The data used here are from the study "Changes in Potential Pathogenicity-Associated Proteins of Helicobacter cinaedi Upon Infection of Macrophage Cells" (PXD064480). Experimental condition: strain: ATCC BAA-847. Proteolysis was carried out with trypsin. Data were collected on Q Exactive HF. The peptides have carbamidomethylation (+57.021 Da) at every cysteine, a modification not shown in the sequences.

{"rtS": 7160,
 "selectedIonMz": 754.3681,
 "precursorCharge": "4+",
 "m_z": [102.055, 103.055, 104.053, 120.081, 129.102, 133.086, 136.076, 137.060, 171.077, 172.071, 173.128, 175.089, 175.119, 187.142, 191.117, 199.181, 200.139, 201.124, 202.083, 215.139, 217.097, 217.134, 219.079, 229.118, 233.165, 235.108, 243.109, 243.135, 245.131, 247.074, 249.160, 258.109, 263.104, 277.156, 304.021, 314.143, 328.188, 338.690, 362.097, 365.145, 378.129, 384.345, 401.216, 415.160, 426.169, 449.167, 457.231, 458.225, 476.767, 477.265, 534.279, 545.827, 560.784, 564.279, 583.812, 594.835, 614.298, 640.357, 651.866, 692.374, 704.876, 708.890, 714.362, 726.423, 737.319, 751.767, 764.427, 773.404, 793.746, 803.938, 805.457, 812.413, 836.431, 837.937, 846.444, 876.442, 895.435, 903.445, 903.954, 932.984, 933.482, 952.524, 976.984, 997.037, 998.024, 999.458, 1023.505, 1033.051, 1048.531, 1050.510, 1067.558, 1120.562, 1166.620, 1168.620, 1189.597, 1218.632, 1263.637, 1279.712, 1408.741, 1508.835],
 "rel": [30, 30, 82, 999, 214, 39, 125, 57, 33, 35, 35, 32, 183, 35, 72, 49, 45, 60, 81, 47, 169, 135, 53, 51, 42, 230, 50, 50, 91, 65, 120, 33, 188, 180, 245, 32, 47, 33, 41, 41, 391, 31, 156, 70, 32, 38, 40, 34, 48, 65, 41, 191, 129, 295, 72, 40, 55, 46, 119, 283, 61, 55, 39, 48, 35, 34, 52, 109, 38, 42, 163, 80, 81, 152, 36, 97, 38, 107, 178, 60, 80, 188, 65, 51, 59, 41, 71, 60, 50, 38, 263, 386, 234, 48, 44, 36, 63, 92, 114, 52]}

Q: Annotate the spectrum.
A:
y1 175.119
y3 401.216
y4 564.279
y5 692.374
y6 805.457
y7 952.524
y7(2+) 476.767
y8 1067.558
y8(2+) 534.279
y9 1166.620
y9(2+) 583.812
y10 1279.712
y10(2+) 640.357
y11 1408.741
y11(2+) 704.876
y13(2+) 803.938
y15(2+) 932.984
y16(2+) 997.037
y20(2+) 1189.597
y21(3+) 812.413
b2 263.104
b3 378.129
y8-NH3 1050.510
a2 235.108
internal GN 172.071
internal AK 200.139
internal EV-CO 201.124
internal EI-CO 215.139
internal DM-CO 219.079
internal EV 229.118
internal AGN 243.109
internal EI 243.135
internal DM 247.074
internal EVV 328.188
internal EEVV 457.231
internal EAKE 458.225
E immonium 102.055
M immonium 104.053
F immonium 120.081
Y immonium 136.076
y15(2+)+i 933.482

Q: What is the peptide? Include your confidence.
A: FDDMAGNAEAKEEVVEIVDFLKYPER 99%